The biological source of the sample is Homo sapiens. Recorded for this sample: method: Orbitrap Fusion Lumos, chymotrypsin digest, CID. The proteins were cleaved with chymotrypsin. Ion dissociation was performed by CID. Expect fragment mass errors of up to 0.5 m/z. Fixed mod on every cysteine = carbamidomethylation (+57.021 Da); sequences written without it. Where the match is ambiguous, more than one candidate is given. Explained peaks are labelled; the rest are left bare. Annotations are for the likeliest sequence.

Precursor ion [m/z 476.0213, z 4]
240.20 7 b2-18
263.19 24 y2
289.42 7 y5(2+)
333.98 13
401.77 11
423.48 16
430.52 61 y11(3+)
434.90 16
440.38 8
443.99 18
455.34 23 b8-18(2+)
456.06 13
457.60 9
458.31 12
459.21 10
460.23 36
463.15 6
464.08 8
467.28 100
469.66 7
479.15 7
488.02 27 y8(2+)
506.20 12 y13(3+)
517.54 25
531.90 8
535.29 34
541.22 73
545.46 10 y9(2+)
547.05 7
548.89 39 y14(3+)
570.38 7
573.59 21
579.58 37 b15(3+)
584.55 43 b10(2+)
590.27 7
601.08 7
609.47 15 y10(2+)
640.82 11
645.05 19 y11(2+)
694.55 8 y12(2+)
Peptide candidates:
* EKKKVAQDQLRDKAPF [0.99]
Formula: C84H141N25O25
Error: +1.6 ppm
Cleavages seen: 11 of 15
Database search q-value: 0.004
Protein: Mannosyl-oligosaccharide 1,2-alpha-mannosidase IA (MAN1A1, P33908)
Position in protein: 153-168
Residues the ladder does not order: E1-K2, Q9-L10, D12-A14